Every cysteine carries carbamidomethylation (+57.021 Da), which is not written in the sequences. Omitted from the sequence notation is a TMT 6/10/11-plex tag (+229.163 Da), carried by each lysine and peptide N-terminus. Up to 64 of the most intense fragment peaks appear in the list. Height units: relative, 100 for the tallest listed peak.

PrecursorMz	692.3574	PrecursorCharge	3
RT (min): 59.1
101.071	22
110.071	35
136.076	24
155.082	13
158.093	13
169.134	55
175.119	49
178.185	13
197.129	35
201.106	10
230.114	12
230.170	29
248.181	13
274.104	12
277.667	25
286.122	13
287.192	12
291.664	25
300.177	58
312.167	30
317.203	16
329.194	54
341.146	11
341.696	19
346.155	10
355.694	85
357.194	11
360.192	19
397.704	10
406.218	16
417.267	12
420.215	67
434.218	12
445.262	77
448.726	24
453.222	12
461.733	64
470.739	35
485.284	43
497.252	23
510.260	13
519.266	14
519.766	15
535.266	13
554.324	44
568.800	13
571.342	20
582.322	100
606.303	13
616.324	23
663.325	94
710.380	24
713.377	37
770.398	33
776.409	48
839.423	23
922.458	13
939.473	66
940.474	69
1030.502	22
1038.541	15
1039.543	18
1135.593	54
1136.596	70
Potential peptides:
#1 SQHQETPVYLGATAGMR, 99%
Theoretical neutral mass: 2074.0469 Da | Mass error: +1.7 ppm | Explained intensity: 72% | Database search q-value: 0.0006 | Protein match: Ectonucleoside triphosphate diphosphohydrolase 1 (ENTPD1, P49961) | Residues: 119-135 | Taxon: Homo sapiens | Residues whose order the peaks leave open: A14-M16
Fragment ions: 101.07: Imm-Q, 110.07: Imm-H, 136.08: Imm-Y, 158.09: y1-NH3, 169.13: int(PV-CO), 175.12: y1, 197.13: int(PV), 230.11: int(GAT), 230.17: cleaved tag, 291.66: b3++, 317.20: b1, 346.16: y3-NH3, 355.69: b4++, 360.19: int(PVY), 417.27: a2, 420.22: b5++, 434.22: y4, 445.26: b2, 461.73: b6-H2O++, 470.74: b6++, 510.26: b7-H2O++, 519.27: b7++, 519.77: b7++ M+1, 535.27: y5, 554.32: a3, 568.80: b8++, 582.32: b3, 606.30: y6, 663.33: y7, 710.38: b4, 776.41: y8, 839.42: b5, 922.46: b6-H2O, 939.47: y9, 940.47: b6, 1038.54: y10, 1039.54: y10 M+1, 1135.59: y11, 1136.60: b8

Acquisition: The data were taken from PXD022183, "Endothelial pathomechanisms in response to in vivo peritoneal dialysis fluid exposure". In terms of species, the sample is from Homo sapiens. enzyme=trypsin. Tandem mass spectra were obtained on Q Exactive by means of HCD fragmentation.